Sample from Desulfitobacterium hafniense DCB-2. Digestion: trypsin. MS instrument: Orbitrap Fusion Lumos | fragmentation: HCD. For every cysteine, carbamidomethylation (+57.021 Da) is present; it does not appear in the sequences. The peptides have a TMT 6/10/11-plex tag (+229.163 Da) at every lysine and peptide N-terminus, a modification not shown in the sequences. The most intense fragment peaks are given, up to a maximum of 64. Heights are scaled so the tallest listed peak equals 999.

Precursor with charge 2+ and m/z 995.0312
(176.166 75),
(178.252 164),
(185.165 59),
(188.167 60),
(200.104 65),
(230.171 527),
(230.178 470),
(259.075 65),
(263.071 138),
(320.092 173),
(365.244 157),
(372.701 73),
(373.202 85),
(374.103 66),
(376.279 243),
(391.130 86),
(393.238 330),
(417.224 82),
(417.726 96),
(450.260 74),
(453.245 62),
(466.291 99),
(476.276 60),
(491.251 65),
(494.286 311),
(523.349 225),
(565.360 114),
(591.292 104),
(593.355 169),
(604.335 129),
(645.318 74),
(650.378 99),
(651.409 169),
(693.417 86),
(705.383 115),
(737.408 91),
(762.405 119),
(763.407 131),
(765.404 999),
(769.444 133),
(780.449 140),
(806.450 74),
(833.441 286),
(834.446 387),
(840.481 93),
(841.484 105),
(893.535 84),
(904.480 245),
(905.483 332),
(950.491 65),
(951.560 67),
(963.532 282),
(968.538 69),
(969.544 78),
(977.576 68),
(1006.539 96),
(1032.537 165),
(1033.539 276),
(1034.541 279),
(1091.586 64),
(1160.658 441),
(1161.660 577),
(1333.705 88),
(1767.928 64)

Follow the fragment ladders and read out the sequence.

Neutral precursor mass: 1988.048 Da, from m/z 995.0312 at charge 2+.

y-ion series, C-terminus onward, starting at 19.018 (water plus a proton):
y1 376.279: +357.261 = K(+229.16)
y2 523.349: +147.070 = F
y3 651.409: +128.060 = Q
y4 780.449: +129.040 = E
y5 893.535: +113.086 = L/I
From the end of the y ladder to the whole peptide (MH+): 1095.52 = an unread stretch

b ladder from the N-terminus, baseline proton = 1.007:
b1 393.238: +392.231 = Y with the terminal +229.16
b2 494.286: +101.048 = T
b3 593.355: +99.069 = V
b4 650.378: +57.023 = G
b5 765.404: +115.026 = D

The complement of y 893.535 lies 331.12 from b 765.404: an unread stretch

So far the sequence reads YTVGD[gap 331.12]LEQFK, with masses in place of the unread parts. Each L may be isoleucine.

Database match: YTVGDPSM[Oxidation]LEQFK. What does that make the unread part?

PSM[Oxidation] weighs 331.120, for the gap of 331.12.
Calculated mass 1988.033 Da; observed 1988.048 Da.

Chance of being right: 0.99
Interpreted peaks: cleaved tag at 230.171; a1 at 365.244; y1 at 376.279; b1 at 393.238; a2 at 466.291; b2-H2O at 476.276; b2 at 494.286; y2 at 523.349; a3 at 565.360; b3 at 593.355; b4 at 650.378; y3 at 651.409; a5 at 737.408; b5 at 765.404; y4 at 780.449; y5 at 893.535; y8-CH4SO at 1160.658; y8-CH4SO isotope at 1161.660